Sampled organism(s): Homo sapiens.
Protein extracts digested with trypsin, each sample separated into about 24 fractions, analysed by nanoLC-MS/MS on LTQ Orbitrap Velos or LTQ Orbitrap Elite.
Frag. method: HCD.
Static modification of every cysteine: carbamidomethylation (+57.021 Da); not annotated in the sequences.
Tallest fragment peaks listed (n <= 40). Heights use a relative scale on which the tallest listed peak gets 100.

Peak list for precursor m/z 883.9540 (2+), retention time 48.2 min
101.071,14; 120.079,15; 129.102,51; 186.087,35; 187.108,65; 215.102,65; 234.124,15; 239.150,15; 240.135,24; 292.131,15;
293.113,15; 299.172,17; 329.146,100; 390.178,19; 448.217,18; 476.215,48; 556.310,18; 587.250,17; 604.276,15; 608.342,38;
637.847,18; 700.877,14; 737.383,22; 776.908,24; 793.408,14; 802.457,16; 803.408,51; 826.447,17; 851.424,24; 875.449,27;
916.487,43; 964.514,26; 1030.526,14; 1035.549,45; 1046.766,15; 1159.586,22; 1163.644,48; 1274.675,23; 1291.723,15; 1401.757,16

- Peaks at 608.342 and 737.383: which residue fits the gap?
  A residue mass of 129.043, that of glutamate (E), matches the observed gap of 129.041.

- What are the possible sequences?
  N[+0.9840]VNFQKAINEKLGQY - confident

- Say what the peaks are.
  101.07: Imm-Q | 120.08: Imm-F | 186.09: int. GQ | 187.11: a2 | 215.10: b2 | 292.13: y2-H2O | 293.11: y2-NH3 | 299.17: int. AIN | 329.15: b3 | 390.18: int. NFQ | 448.22: a4 | 476.22: b4 | 587.25: b5-NH3 | 604.28: b5 | 608.34: y5 | 637.85: y11-NH3²⁺ | 700.88: b12²⁺ | 737.38: y6 | 776.91: y13²⁺ | 793.41: b14²⁺ | 803.41: b7 | 826.45: y14²⁺ | 851.42: y7 | 875.45: parent-NH3²⁺ | 916.49: b8 | 964.51: y8 | 1030.53: b9 | 1035.55: y9 | 1159.59: b10 | 1163.64: y10 | 1274.68: y11-NH3 | 1291.72: y11